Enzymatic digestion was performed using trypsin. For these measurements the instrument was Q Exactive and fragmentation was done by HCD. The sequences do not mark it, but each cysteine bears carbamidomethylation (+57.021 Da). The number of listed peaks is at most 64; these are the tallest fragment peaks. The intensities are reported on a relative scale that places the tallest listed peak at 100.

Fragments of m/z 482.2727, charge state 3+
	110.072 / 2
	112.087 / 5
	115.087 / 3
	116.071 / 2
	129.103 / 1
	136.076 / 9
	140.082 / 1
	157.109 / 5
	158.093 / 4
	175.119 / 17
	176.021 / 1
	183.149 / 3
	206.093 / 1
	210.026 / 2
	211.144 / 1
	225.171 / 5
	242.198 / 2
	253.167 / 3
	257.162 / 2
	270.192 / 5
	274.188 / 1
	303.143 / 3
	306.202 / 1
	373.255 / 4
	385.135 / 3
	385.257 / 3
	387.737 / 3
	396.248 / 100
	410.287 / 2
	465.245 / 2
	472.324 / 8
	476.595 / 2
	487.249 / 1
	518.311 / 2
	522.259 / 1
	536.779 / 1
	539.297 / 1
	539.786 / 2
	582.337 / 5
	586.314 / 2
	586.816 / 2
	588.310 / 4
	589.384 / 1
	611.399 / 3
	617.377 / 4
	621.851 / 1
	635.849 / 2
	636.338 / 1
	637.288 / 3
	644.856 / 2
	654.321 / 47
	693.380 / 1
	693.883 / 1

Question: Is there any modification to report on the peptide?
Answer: Yes, record deamidation on N4.

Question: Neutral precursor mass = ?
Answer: 1443.796 Da, calculated as (m/z − 1.00728) × 3.

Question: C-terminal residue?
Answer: R, that is, arginine.

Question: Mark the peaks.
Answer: 112.087 is Imm-R-NH3, 136.076 is Imm-Y, 157.109 is y(1)-H2O, 158.093 is y(1)-NH3, 175.119 is y(1), 183.149 is int. LP-CO, 211.144 is int. LP, 242.198 is a(2), 253.167 is b(2)-NH3, 257.162 is y(2)-NH3, 270.192 is b(2), 274.188 is y(2), 306.202 is y(5)-NH3^2, 373.255 is y(3), 385.135 is int. PN(+0.98)GD, 387.737 is y(6)-NH3^2, 396.248 is y(6)^2, 465.245 is b(4)-NH3, 472.324 is y(4), 476.595 is prec-NH3^3, 487.249 is b(8)^2, 518.311 is int. YRVV, 536.779 is b(9)^2, 539.297 is b(5), 539.786 is y(9)^2, 586.314 is b(10)^2, 586.816 is b(10)^2 M+1, 588.310 is y(10)^2, 611.399 is y(5)-NH3, 635.849 is b(11)^2, 636.338 is y(11)-NH3^2, 637.288 is b(6)-NH3, 644.856 is y(11)^2, 654.321 is b(6)

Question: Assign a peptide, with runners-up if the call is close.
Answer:
1) RLPN(+0.98)GDYRVVVR (high, 90%)

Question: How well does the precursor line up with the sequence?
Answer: Since the calculated m/z is 482.2722, the error works out to +1.1 ppm.

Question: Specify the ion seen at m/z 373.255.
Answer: Peak m/z 373.255 -> y(3): the last 3 residues (VVR), charge 1+.

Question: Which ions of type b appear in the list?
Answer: b2, b5, b6, b8, b9, b10 and b11.